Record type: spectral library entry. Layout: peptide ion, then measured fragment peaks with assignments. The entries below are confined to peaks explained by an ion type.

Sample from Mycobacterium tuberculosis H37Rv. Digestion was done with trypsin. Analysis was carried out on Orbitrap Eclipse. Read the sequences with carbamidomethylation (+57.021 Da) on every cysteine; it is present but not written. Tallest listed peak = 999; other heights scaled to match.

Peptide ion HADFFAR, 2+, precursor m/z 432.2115
[110.071, 999] "Imm-H"
[112.087, 20] "Imm-R-NH3"
[120.081, 153] "Imm-F"
[158.092, 72] "y_1-NH3"
[175.119, 311] "y_1"
[181.108, 282] "a_2"
[191.118, 18] "FA-CO internal"
[209.103, 290] "b_2"
[219.113, 16] "FA internal"
[229.130, 97] "y_2-NH3"
[235.108, 40] "DF-CO internal"
[246.156, 44] "y_2"
[263.102, 30] "DF internal"
[267.150, 26] "FF-CO internal"
[295.145, 23] "FF internal"
[306.120, 60] "b_3-H2O"
[324.131, 49] "b_3"
[334.140, 108] "ADF internal"
[376.198, 87] "y_3-NH3"
[393.225, 44] "y_3"
[410.173, 33] "DFF internal"
[423.207, 19] "precursor-H2O^2+"
[443.204, 22] "a_4"
[471.200, 48] "b_4"
[481.210, 32] "ADFF internal"
[523.268, 34] "y_4-NH3"
[540.294, 565] "y_4"
[618.270, 29] "b_5"
[638.296, 44] "y_5-NH3"
[655.322, 469] "y_5"
[709.337, 23] "y_6-NH3"
[726.359, 783] "y_6"
Est. probability: 99%

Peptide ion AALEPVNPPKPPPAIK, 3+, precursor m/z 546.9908
[115.087, 242] "a_2"
[129.102, 530] "y_1-H2O"
[130.086, 174] "y_1-NH3"
[143.082, 202] "b_2"
[147.113, 277] "y_1"
[169.134, 400] "PV-CO internal"
[197.128, 298] "PV internal"
[215.139, 332] "LE-CO internal"
[226.156, 111] "PK internal"
[243.134, 382] "LE internal"
[256.165, 229] "b_3"
[260.197, 105] "y_2"
[311.172, 493] "PVN internal"
[323.209, 317] "PPK internal"
[424.271, 105] "y_8^2+"
[428.282, 100] "y_4"
[472.801, 598] "y_9^2+"
[521.312, 197] "y_10-NH3^2+"
[525.344, 178] "y_5"
[529.824, 364] "y_10^2+"
[579.354, 116] "y_11^2+"
[622.394, 999] "y_6"
[627.884, 701] "y_12^2+"
[683.896, 180] "y_13-NH3^2+"
[847.545, 204] "y_8"
[944.592, 837] "y_9"
[1058.637, 247] "y_10"
Est. probability: 99%

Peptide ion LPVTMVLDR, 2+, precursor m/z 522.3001
[158.092, 29] "y_1-NH3"
[169.133, 343] "PV-CO internal"
[173.129, 33] "VT-CO internal"
[175.119, 234] "y_1"
[183.113, 20] "VT-H2O internal"
[183.149, 137] "a_2"
[197.128, 175] "PV internal"
[201.124, 37] "VT internal"
[211.144, 140] "b_2"
[233.095, 21] "TM internal"
[280.165, 31] "PVT-H2O internal"
[290.145, 21] "y_2"
[298.176, 78] "PVT internal"
[332.164, 29] "VTM internal"
[386.202, 21] "y_3-NH3"
[403.231, 78] "y_3"
[411.259, 21] "b_4"
[429.218, 21] "PVTM internal"
[445.251, 26] "TMVL internal"
[456.753, 106] "y_8-H2O^2+"
[465.758, 194] "y_8^2+"
[502.299, 154] "y_4"
[633.340, 232] "y_5"
[716.371, 22] "y_6-H2O"
[734.388, 999] "y_6"
[815.441, 29] "y_7-H2O"
[833.457, 496] "y_7"
[930.508, 190] "y_8"
Est. probability: 99%

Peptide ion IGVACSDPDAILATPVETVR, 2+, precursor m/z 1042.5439
[158.092, 244] "y_1-NH3"
[171.112, 125] "b_2"
[175.119, 323] "y_1"
[228.134, 322] "GVA internal"
[270.182, 170] "b_3"
[284.125, 186] "PDA internal"
[326.170, 153] "PVE internal"
[345.089, 148] "CSD-H2O internal"
[363.096, 187] "CSD internal"
[375.238, 122] "y_3"
[397.211, 149] "PDAI internal"
[700.401, 507] "y_6"
[801.447, 284] "y_7"
[872.485, 444] "y_8"
[985.569, 549] "y_9"
[1098.653, 247] "y_10"
[1169.693, 397] "y_11"
[1381.777, 999] "y_13"
Est. probability: 99%